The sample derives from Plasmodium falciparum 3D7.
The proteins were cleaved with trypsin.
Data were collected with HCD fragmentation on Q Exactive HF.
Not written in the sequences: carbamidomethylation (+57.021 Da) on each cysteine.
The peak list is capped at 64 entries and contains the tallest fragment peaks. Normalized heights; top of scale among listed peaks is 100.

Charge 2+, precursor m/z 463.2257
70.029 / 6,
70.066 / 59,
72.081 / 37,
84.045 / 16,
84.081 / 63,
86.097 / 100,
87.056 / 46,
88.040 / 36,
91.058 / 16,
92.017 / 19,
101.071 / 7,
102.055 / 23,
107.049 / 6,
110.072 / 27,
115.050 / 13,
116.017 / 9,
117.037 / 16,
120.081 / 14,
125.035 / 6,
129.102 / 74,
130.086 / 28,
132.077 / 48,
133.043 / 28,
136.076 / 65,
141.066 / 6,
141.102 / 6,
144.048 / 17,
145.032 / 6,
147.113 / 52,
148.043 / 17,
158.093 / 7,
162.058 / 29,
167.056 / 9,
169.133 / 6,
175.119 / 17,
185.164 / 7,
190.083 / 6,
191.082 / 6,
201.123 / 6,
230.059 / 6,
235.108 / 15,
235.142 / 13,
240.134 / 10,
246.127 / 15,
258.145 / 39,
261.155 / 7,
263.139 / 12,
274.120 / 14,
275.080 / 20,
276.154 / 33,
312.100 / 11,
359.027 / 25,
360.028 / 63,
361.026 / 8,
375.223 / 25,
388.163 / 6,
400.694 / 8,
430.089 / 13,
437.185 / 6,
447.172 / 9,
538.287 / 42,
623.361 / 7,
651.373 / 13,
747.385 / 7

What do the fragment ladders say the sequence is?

The precursor at m/z 463.2257, charge 2+, has a neutral mass of 924.437 Da.

y ladder, read from the C-terminal end, beginning with water plus a proton (19.018):
y1 147.113: +128.095 = K
y2 276.154: +129.041 = E
y3 375.223: +99.069 = V
y4 538.287: +163.064 = Y
y5 651.373: +113.086 = L/I
From: last y ion; to: whole peptide (MH+); difference: 274.07 = a mass that would fit C(+57.02) + N

b series, read from the N-terminus, beginning at a proton (1.007):
b2 275.080: +274.073 = a mass that would fit C(+57.02) + N
b3 388.163: +113.083 = L/I

These singly charged ions give only part of the sequence: <274.073>LYVEK. Mass does not tell L from I, so L stands for either.

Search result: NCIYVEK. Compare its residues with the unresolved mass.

- NC[+57.0215]: calculated 274.074, observed 274.073
Peptide mass: 924.438 Da (calculated).

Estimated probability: 98%
Labelled peaks:
- 72.081: Imm-V
- 84.045: Imm-E-H2O
- 84.081: Imm-K-NH3
- 86.097: Imm-L/I
- 87.056: a1
- 102.055: Imm-E
- 129.102: y1-H2O
- 130.086: y1-NH3
- 133.043: Imm-C(cam)
- 136.076: Imm-Y
- 147.113: y1
- 258.145: y2-H2O
- 275.080: b2
- 276.154: y2
- 375.223: y3
- 388.163: b3
- 437.185: internal CIY
- 538.287: y4
- 651.373: y5